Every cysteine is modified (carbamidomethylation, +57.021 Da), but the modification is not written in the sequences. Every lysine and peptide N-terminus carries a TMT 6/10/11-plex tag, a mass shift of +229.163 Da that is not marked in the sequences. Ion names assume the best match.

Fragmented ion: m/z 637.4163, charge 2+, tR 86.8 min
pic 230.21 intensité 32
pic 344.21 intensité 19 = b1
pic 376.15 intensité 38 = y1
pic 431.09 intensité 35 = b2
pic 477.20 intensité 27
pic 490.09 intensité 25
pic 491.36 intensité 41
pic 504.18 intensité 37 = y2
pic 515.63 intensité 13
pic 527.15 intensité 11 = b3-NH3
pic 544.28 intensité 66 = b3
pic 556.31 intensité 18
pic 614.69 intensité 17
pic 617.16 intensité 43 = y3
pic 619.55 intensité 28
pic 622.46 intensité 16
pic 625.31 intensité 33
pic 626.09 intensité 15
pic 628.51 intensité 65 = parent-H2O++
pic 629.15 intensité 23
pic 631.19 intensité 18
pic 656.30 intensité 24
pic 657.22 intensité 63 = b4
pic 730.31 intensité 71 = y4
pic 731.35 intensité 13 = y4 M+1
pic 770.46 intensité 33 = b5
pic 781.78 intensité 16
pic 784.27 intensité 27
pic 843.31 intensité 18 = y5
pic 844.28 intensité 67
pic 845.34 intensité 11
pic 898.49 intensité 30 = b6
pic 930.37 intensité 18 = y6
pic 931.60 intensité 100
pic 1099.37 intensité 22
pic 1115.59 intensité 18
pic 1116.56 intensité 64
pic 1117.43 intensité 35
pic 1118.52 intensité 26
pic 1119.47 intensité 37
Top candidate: NSILLQK [99%]
Modifications: only the fixed ones
Elemental formula: C52[13C]8H106N12[15N]2O15
Matched intensity: 43%
Order taken from the database: none

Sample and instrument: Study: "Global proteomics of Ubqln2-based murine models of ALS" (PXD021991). Species listed for the study: Homo sapiens and Mus musculus. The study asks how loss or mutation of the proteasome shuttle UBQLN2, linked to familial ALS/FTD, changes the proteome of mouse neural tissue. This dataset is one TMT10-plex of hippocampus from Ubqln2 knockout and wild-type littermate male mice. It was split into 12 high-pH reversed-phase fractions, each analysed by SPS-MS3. Recorded for this sample: material: hippocampus; tmt channels: Ubqln2 knockout and wild type littermates mixed; method: TMT10-plex SPS-MS3, Orbitrap Fusion; fraction: 5. Protease: trypsin. Fragmentation method: CID. Fragment masses are of low resolution, good to about 0.5 m/z.